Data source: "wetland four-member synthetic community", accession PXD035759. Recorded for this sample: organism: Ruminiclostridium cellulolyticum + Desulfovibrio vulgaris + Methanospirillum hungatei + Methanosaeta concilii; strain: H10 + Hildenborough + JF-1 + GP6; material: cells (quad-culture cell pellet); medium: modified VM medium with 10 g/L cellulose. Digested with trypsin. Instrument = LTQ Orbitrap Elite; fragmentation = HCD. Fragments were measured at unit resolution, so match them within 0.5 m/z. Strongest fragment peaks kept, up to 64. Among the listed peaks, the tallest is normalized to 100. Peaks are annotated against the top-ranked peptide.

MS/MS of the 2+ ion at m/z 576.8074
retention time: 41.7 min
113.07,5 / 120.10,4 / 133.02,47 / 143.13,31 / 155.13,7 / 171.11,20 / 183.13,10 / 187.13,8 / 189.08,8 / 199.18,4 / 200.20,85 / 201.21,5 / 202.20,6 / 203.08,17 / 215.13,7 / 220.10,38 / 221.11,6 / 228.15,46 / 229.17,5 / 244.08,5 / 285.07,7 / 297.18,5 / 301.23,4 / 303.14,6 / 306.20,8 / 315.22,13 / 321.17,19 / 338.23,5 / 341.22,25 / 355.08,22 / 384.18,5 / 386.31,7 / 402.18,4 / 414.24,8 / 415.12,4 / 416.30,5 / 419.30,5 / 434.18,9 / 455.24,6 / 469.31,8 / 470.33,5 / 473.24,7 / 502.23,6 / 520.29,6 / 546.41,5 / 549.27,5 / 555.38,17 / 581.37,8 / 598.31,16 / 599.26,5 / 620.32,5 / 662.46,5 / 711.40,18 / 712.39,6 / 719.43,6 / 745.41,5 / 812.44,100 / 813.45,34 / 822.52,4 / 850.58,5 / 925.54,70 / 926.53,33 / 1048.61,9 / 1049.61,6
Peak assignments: y2 +YR 338.23 | y3 +M 469.31 | y4 +E 598.31 | y5 +L 711.40 | y6 +T 812.44 | y7 +I 925.54 | b2 +NL 228.15 | b3 +I 341.22 | b5 +TL 555.38 | y2-NH3 321.17 | y4-NH3 581.37 | a2 200.20 | y4 M+1 599.26 | y5 M+1 712.39 | y6 M+1 813.45 | y7 M+1 926.53
Assignment: NLITLEMYR
How sure: confident
PTMs: none
Formula: C51H85N13O15S
Monoisotopic mass: 1151.6009 Da
Mass error: -0.5 ppm
Matched intensity: 53%
Backbone bonds with an ion: 6 of 8
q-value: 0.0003
Stretches of unproven order: N1-L2, Y8-R9